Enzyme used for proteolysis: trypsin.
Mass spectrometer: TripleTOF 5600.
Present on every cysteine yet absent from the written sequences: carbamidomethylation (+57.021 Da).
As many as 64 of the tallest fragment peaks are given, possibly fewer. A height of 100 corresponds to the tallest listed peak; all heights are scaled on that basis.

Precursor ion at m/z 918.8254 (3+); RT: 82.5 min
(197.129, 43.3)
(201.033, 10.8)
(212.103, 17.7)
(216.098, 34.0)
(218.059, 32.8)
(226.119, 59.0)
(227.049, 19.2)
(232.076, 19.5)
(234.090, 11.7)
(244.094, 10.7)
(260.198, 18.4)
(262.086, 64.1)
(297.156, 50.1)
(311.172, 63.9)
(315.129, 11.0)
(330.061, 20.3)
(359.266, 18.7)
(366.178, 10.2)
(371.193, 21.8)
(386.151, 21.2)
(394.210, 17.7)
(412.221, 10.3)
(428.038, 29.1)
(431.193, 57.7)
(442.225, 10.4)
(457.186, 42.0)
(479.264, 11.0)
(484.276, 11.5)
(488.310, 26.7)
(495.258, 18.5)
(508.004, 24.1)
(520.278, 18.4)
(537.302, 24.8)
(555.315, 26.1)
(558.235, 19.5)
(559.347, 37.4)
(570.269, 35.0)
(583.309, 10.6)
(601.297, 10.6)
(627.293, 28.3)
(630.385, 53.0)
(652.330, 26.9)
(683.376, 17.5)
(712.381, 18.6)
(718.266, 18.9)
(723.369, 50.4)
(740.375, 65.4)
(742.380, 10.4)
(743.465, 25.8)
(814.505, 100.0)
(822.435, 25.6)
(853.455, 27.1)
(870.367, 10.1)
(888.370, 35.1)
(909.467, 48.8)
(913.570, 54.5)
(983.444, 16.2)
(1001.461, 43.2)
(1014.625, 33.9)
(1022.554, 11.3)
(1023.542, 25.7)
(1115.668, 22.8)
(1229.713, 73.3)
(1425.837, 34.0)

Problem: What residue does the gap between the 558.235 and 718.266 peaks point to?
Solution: The residue mass of cysteine (C) with carbamidomethylation is 160.031, which matches the gap of 160.031.

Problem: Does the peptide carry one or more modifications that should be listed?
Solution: None.

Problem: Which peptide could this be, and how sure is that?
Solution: TCPQACIGIITNPVNTTVAIAAEVLK
Certainty: firm

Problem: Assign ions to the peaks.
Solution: 234.09 is a2 | 260.20 is y2 | 262.09 is b2 | 297.16 is int. PQA | 311.17 is int. NPV | 359.27 is y3 | 371.19 is int. AAEV | 412.22 is int. TNPV | 457.19 is int. CPQA | 488.31 is y4 | 558.24 is b5 | 559.35 is y5 | 570.27 is int. PQACI | 627.29 is int. PQACIG | 630.39 is y6 | 718.27 is b6 | 743.47 is y7 | 814.51 is y8 | 870.37 is b8-H2O | 888.37 is b8 | 913.57 is y9 | 983.44 is b9-H2O | 1001.46 is b9 | 1014.63 is y10 | 1115.67 is y11 | 1229.71 is y12 | 1425.84 is y14
Another precursor seems to contribute: GCPAFDVAAACAGFTYALSVADQYVK, 3+, precursor 918.10. Ions: 218.06 is b2 | 386.15 is b4 | 537.30 is y4 | 652.33 is y5 | 723.37 is y6 | 822.44 is y7 | 909.47 is y8 | 1022.55 is y9